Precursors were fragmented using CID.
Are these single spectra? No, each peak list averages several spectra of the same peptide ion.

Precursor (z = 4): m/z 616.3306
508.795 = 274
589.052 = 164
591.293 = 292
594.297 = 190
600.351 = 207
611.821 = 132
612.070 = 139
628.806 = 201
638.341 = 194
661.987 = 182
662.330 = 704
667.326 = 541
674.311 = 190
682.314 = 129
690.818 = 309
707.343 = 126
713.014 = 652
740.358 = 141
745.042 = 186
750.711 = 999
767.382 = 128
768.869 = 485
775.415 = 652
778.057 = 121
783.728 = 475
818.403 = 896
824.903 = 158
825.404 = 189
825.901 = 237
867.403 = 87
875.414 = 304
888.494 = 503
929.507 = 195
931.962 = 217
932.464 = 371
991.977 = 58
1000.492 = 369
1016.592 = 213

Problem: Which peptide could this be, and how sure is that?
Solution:
* LVLHHLTDEEC[+57.0215]VKLLAQC[+57.0215]RK, probability 99%

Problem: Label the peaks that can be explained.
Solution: {"y4": 591.293, "y5": 662.330, "y6": 775.415, "y7": 888.494, "y8": 1016.592, "y8 2+": 508.795, "y10 2+": 638.341, "y12 2+": 767.382, "y13 2+": 824.903, "y14 2+": 875.414, "y15 2+": 931.962, "y16 2+": 1000.492, "y16 3+": 667.326, "y17 3+": 713.014, "y18 3+": 750.711, "y19 3+": 783.728, "b5": 600.351, "b8": 929.507, "b10 2+": 594.297, "b11 2+": 674.311, "y16-NH3 2+": 991.977, "precursor-H2O 4+": 611.821, "precursor-NH3 4+": 612.070, "y13 2+ 13C": 825.404, "y13 2+ 13C2": 825.901, "y15 2+ 13C": 932.464}

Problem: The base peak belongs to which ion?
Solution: m/z 750.711: y18 3+, the last 18 residues (LHHLTDEECVKLLAQCRK), charge 3+.

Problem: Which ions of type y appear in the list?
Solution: y4, y5, y6, y7, y8, y10, y12, y13, y14, y15, y16, y17, y18 and y19.

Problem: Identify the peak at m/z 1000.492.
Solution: Ion y16 2+ is the peak at m/z 1000.492: the last 16 residues (HLTDEECVKLLAQCRK), charge 2+.